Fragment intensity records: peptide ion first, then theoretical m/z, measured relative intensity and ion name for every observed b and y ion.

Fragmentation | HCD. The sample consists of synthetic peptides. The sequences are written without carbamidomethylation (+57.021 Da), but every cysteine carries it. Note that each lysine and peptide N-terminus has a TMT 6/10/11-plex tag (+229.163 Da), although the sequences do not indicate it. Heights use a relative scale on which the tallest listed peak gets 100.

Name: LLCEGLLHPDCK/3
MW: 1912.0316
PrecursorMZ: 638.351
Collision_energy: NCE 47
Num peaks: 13
343.254 61 b1
374.697 5 y4^2+
376.276 25 y1
456.338 50 b2
536.306 72 y2
616.369 29 b3
651.333 31 y3
745.412 38 b4
748.386 50 y4
802.433 100 b5
885.445 1 y5
915.517 31 b6
1028.601 5 b7

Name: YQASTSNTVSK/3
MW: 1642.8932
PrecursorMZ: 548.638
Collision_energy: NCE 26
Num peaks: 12
376.276 17 y1
463.308 100 y2
521.292 12 b2
562.376 47 y3
592.329 13 b3
663.424 16 y4
679.361 9 b4
777.467 10 y5
780.409 9 b5
864.499 10 y6
867.441 7 b6
981.484 5 b7

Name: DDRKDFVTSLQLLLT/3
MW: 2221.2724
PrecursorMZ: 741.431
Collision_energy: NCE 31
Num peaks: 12
120.066 2 y1
233.150 18 y2
345.197 5 b1
544.809 11 b5^2+
667.877 2 b7^2+
718.401 2 b8^2+
761.917 5 b9^2+
818.459 13 b10^2+
882.488 100 b11^2+
939.030 98 b12^2+
973.583 4 b4
995.572 56 b13^2+

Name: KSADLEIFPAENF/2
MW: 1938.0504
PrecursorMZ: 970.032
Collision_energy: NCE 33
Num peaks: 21
166.086 5 y1
280.129 7 y2
409.172 3 y3
480.209 2 y4
551.829 100 b6^2+
577.262 41 y5
587.428 8 b1
608.371 86 b7^2+
674.460 2 b2
681.905 57 b8^2+
724.330 9 y6
730.432 4 b9^2+
745.497 2 b3
765.950 7 b10^2+
830.472 4 b11^2+
860.524 18 b4
887.493 2 b12^2+
973.608 5 b5
1102.651 30 b6
1215.735 23 b7
1362.803 18 b8

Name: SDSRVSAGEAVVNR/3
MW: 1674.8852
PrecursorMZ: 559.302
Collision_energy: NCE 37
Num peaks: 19
175.119 32 y1
338.185 8 b4^2+
388.230 3 y3
431.235 3 b6^2+
432.229 11 b2
487.299 3 y4
519.261 2 b3
558.336 9 y5
559.786 100 b9^2+
595.304 22 b10^2+
622.839 16 y12^2+
644.838 22 b11^2+
680.352 2 y13^2+
694.373 9 b12^2+
744.400 7 y7
751.394 10 b13^2+
815.437 2 y8
902.469 5 y9
1001.537 3 y10

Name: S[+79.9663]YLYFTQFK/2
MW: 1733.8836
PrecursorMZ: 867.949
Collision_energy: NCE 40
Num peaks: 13
376.276 100 y1
397.169 44 b1
523.344 81 y2
560.232 4 b2
651.403 44 y3
673.316 15 b3
752.450 59 y4
836.379 10 b4
899.519 44 y5
983.448 2 b5
1062.582 35 y6
1175.666 12 y7
1338.729 8 y8

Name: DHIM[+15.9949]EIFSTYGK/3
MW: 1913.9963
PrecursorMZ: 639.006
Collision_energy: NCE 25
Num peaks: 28
298.174 3 b3^2+
298.684 4 y3^2+
345.197 1 b1
349.208 2 y4^2+
371.691 15 b4^2+
376.276 9 y1
433.297 56 y2
436.213 100 b5^2+
466.258 1 y6^2+
482.256 7 b2
492.755 87 b6^2+
566.289 35 b7^2+
595.340 10 b3
596.361 48 y3
609.805 9 b8^2+
660.329 2 b9^2+
660.839 1 y9^2+
697.408 27 y4
742.376 4 b4
770.371 1 b11^2+
784.440 43 y5
871.418 8 b5
931.509 34 y6
984.502 8 b6
1044.593 2 y7
1131.571 5 b7
1173.635 1 y8
1218.603 1 b8

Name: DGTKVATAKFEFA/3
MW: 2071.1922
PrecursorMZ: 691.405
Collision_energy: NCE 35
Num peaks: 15
237.123 14 y2
345.197 86 b1
402.219 11 b2
430.766 67 b4^2+
480.300 84 b5^2+
515.818 100 b6^2+
566.342 44 b7^2+
601.861 25 b8^2+
785.474 16 y10^2+
864.508 65 y12^2+
870.492 25 y5
941.529 32 y6
1042.577 35 y7
1113.614 40 y8
1212.683 18 y9

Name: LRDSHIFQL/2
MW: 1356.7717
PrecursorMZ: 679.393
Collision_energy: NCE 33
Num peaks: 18
132.102 2 y1
260.160 15 y2
343.254 2 b1
351.211 1 b4^2+
407.229 9 y3
419.740 57 b5^2+
476.282 80 b6^2+
499.355 3 b2
520.313 1 y4
549.817 84 b7^2+
613.846 100 b8^2+
657.372 7 y5
701.414 3 b4
744.404 8 y6
838.473 24 b5
951.557 18 b6
1015.532 1 y8
1098.626 11 b7

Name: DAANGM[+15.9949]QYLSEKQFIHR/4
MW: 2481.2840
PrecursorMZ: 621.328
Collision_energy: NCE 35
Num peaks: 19
175.119 82 y1
312.178 14 y2
345.197 41 b1
416.234 27 b2
425.262 5 y3
487.271 36 b3
529.327 23 y6^2+
572.330 9 y4
593.848 18 y7^2+
601.314 64 b4
637.364 91 y8^2+
658.336 64 b5
693.906 100 y9^2+
700.389 9 y5
713.372 9 y16^3+
775.438 68 y10^2+
805.371 14 b6
839.467 32 y11^2+
933.430 5 b7

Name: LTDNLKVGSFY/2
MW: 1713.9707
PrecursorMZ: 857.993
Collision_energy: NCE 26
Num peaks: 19
329.150 3 y2
343.254 40 b1
444.302 12 b2
559.329 98 b3
572.271 4 y5
572.361 47 b6^2+
621.895 73 b7^2+
650.405 29 b8^2+
673.372 10 b4
693.922 68 b9^2+
767.456 100 b10^2+
786.456 14 b5
929.529 22 y6
1042.613 10 y7
1143.714 8 b6
1156.656 76 y8
1242.782 3 b7
1271.683 12 y9
1372.731 34 y10